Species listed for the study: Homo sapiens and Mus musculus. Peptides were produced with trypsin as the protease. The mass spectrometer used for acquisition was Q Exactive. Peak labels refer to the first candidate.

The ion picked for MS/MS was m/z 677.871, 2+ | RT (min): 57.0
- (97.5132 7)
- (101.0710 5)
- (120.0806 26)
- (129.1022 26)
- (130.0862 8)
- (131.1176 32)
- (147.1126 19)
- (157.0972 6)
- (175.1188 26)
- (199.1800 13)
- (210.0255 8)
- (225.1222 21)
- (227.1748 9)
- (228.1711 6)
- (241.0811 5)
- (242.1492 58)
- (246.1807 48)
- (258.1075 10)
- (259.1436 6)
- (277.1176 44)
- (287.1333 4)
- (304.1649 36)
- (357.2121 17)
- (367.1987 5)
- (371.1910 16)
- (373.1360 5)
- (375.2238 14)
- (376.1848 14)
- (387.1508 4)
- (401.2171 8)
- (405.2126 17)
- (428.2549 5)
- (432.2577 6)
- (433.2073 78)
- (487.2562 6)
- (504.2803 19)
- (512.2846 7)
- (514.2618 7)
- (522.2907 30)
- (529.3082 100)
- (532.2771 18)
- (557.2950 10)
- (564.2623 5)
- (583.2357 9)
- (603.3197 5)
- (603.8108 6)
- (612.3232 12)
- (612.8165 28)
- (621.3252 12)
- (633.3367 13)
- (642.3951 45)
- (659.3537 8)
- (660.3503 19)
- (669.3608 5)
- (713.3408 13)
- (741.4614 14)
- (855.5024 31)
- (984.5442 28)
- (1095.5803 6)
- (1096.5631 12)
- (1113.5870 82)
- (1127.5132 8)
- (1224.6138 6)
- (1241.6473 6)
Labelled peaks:
m/z 147.1126: y1
m/z 432.2577: y3
m/z 529.3082: y4
m/z 642.3951: y5
m/z 741.4614: y6
m/z 855.5024: y7
m/z 428.2549: y7^2+
m/z 984.5442: y8
m/z 1113.5870: y9
m/z 557.2950: y9^2+
m/z 1241.6473: y10
m/z 621.3252: y10^2+
m/z 242.1492: b2
m/z 371.1910: b3
m/z 713.3408: b6
m/z 129.1022: y1-H2O
m/z 130.0862: y1-NH3
m/z 512.2846: y4-NH3
m/z 1095.5803: y9-H2O
m/z 1096.5631: y9-NH3
m/z 1224.6138: y10-NH3
m/z 612.3232: y10-H2O^2+
m/z 612.8165: y10-NH3^2+
m/z 225.1222: b2-NH3
m/z 669.3608: precursor-NH3^2+
m/z 258.1075: internal QE
m/z 373.1360: internal EEN
m/z 387.1508: internal QEE
m/z 101.0710: imm. Q
Proposed peptide: IQEENVIPREK (high)
Modified residues: none
Elemental formula: C58H99N17O20
Calculated monoisotopic mass: 1353.7252 Da
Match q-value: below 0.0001
Source protein: Leucine-rich PPR motif-containing protein, mitochondrial (LRPPRC, P42704)
Residues: 981-991
Species: Homo sapiens
Neutral mass: 1353.727 Da
Stretches of unproven order: R9-E10